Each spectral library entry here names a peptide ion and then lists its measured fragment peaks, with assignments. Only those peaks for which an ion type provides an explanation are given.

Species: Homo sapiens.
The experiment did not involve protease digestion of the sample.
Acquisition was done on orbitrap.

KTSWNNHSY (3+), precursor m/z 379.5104
84.082 999 imm(K-NH3)
87.056 109 imm(N)
101.108 34 a(1)
110.072 291 imm(H)
136.076 590 imm(Y)
159.092 324 b(3)²⁺
182.081 221 y(1)
212.140 31 b(2)-H2O
230.151 73 b(2)
269.112 44 y(2)
317.182 53 b(3)
321.132 40 int NHS-H2O
339.142 42 int NHS
366.153 39 int NNH
388.161 42 y(3)-H2O
406.173 71 y(3)
453.187 37 int NNHS
503.190 33 y(4)-NH3
520.219 68 y(4)
617.230 73 y(5)-NH3
634.261 62 y(5)
1136.514 183 precursor
Certainty: 99%

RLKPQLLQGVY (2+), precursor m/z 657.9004
101.071 295 imm(Q)
129.102 503 int GV-CO
136.076 522 imm(Y)
157.097 149 int GV
182.082 851 y(1)
186.088 133 int QG
199.181 146 int LL-CO
226.119 422 int PQ
227.176 81 int LL
242.151 255 int QL
270.192 194 b(2)
281.149 198 y(2)
285.155 329 int QGV
299.172 88 int LQG
339.202 257 int PQL
368.745 85 b(6)²⁺
398.289 641 b(3)
448.220 159 y(4)-H2O
466.228 96 y(4)
508.820 95 b(9)-H2O²⁺
509.316 186 b(9)-NH3²⁺
580.348 86 int PQLLQ
623.402 317 b(5)
708.490 465 a(6)
736.483 329 b(6)
821.575 680 a(7)
849.566 999 b(7)
949.634 93 a(8)
977.630 696 b(8)
1034.651 742 b(9)
1105.718 869 a(10)
1133.715 459 b(10)
1314.793 587 precursor
Certainty: 99%